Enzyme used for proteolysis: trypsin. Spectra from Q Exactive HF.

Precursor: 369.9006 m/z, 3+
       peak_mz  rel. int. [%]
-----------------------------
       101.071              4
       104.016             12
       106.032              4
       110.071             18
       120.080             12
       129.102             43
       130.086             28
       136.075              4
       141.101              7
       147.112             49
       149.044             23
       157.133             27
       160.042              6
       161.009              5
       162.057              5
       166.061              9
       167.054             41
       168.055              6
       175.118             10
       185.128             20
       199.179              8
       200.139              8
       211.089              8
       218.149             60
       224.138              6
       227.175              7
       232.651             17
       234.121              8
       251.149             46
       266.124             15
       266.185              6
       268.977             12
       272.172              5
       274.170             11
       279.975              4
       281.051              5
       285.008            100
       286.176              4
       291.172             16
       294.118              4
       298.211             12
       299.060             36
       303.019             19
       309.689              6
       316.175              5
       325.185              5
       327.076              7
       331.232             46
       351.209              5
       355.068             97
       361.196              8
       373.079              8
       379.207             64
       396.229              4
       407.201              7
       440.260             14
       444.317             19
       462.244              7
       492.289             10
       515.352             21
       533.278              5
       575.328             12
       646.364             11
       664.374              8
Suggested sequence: IHQLTAILAK
Confidence in the match: 99%
Chemical formula: C51H90N14O13; Calculated mass: 1106.6812 Da; Mass error: -1.1 ppm; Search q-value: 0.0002; Measured neutral mass: 1106.680 Da; Residues the ladder does not order: I1-H2
Peak annotations: 147.112: y1 +K, 218.149: y2 +A, 331.232: y3 +L, 444.317: y4 +I, 515.352: y5 +A, 251.149: b2 +IH, 379.207: b3 +Q, 492.289: b4 +L, 664.374: b6 +TA, 129.102: y1-H2O, 130.086: y1-NH3, 200.139: y2-H2O, 361.196: b3-H2O, 575.328: b5-H2O, 646.364: b6-H2O, 351.209: a3, 286.176: int LTA, 298.211: int AIL, 101.071: Q immonium, 110.071: H immonium